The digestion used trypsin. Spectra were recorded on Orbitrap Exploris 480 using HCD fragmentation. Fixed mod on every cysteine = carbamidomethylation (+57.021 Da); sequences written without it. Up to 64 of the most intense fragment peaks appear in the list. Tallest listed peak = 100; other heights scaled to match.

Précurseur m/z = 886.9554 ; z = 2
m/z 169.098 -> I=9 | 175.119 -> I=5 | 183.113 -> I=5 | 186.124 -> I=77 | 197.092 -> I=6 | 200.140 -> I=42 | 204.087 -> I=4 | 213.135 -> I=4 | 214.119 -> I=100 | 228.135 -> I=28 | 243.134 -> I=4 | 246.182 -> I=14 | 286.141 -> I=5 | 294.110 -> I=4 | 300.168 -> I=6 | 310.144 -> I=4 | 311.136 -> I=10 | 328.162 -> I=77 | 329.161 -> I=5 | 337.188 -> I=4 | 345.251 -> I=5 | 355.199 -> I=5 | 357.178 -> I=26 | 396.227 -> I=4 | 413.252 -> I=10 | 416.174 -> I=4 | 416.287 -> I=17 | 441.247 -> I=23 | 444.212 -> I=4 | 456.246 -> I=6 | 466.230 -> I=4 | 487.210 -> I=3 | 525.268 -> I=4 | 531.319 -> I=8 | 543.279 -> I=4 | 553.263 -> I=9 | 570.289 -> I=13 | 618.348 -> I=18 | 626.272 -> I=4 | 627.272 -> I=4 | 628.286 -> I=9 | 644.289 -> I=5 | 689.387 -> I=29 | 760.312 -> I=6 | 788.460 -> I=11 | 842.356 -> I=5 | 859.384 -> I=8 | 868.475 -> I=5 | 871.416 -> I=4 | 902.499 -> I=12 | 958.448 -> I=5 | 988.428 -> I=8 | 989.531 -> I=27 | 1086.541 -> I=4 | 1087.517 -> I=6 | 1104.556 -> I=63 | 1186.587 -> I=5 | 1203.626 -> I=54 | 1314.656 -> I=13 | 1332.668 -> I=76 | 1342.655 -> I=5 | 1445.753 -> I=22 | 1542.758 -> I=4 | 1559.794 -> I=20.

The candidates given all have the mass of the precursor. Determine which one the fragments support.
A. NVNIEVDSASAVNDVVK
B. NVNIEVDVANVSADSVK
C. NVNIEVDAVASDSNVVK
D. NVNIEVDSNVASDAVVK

Selected: D, NVNIEVDSNVASDAVVK.

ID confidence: 0.99
Assigned peaks: 186.124 [a2+], 197.092 [b2-NH3+], 200.140 [int(NI-CO)], 214.119 [b2+], 228.135 [int(NI)], 243.134 [int(IE)], 246.182 [y2+], 286.141 [int(DAV)], 300.168 [a3+], 311.136 [b3-NH3+], 328.162 [b3+], 345.251 [y3+], 357.178 [int(NIE)], 413.252 [a4+], 416.287 [y4+], 441.247 [b4+], 456.246 [int(VNIE)], 531.319 [y5+], 553.263 [b5-NH3+], 570.289 [b5+], 618.348 [y6+], 689.387 [y7+], 788.460 [y8+], 871.416 [b8+], 902.499 [y9+], 989.531 [y10+], 1086.541 [y11-H2O+], 1104.556 [y11+], 1203.626 [y12+], 1314.656 [y13-H2O+], 1332.668 [y13+], 1445.753 [y14+], 1542.758 [y15-NH3+], 1559.794 [y15+]